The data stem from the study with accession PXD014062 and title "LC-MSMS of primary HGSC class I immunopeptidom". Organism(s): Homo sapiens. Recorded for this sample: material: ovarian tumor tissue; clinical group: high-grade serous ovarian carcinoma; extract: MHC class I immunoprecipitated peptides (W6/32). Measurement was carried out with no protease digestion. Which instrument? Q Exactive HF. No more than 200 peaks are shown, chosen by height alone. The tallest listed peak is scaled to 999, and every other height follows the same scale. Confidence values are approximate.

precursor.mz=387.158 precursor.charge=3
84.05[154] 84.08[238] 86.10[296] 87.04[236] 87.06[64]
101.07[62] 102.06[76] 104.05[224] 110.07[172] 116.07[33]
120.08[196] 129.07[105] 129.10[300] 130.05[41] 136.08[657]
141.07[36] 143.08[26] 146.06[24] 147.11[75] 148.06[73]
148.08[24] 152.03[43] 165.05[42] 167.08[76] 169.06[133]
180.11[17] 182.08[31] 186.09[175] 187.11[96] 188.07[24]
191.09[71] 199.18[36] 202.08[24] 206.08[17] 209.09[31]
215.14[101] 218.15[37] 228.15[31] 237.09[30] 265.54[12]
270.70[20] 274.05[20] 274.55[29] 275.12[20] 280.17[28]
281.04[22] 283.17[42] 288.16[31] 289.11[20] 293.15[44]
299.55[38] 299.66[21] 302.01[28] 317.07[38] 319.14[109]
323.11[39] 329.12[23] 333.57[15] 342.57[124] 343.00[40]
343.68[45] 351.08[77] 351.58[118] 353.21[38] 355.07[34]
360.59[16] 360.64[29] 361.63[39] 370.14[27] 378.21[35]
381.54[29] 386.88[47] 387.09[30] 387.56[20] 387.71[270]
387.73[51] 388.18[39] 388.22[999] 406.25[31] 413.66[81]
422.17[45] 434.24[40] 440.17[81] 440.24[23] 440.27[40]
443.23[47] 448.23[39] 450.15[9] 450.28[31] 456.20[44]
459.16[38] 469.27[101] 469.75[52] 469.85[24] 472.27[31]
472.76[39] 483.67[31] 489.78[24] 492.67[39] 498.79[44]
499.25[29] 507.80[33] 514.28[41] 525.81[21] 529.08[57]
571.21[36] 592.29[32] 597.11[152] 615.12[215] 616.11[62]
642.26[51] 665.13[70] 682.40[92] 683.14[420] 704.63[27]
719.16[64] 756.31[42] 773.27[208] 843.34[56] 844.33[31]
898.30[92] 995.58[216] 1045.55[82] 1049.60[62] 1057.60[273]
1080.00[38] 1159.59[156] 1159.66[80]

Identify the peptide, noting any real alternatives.
GQMSNGEHHY (99%)

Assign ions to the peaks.
84.05 imm. E-H2O
87.06 imm. N
101.07 imm. Q
102.06 imm. E
104.05 imm. M
110.07 imm. H
136.08 imm. Y
169.06 b2-NH3
182.08 y1
186.09 b2
319.14 y2
370.14 y6-NH3^2
413.66 y7-NH3^2
422.17 y7^2
456.20 y3
642.26 y5
756.31 y6
843.34 y7